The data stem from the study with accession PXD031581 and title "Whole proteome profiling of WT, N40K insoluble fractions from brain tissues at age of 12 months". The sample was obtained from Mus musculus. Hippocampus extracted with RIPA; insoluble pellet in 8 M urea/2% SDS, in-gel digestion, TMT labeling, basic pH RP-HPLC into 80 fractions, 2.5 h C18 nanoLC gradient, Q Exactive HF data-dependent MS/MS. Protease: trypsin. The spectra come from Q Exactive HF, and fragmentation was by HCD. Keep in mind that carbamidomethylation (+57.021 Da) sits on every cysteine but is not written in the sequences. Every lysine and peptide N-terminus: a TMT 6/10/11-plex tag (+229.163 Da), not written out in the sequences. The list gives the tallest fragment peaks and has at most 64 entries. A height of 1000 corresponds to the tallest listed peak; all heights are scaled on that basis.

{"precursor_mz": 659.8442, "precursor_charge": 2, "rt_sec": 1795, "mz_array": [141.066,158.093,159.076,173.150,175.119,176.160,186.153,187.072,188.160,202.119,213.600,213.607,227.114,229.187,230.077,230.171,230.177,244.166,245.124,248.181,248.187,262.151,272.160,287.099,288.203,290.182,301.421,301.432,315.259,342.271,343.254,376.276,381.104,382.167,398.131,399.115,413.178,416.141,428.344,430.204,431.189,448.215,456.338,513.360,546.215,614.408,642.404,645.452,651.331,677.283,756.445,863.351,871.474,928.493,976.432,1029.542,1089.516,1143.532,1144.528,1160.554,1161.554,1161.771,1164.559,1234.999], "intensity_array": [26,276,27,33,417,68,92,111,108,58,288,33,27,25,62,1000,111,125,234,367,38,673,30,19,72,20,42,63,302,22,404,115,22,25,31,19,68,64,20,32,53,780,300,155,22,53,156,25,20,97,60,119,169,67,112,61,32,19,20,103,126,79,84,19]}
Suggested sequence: LLGENDGESR - high
Precursor mass error: +0.8 ppm
Share of listed intensity explained: 70%
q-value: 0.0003
Assignments: 175.12 y1; 262.15 y2; 448.22 y4; 677.28 y6; 863.35 y8; 976.43 y9; 343.25 b1; 456.34 b2; 513.36 b3; 642.40 b4; 756.45 b5; 871.47 b6; 928.49 b7; 158.09 y1-NH3; 245.12 y2-NH3; 430.20 y4-H2O; 431.19 y4-NH3; 546.22 y5-NH3; 315.26 a1; 428.34 a2; 614.41 a4; 651.33 p-NH3 2+; 159.08 GE-CO internal; 187.07 GE internal; 230.08 ND internal; 287.10 NDG internal; 416.14 GEND internal; 230.17 whole tag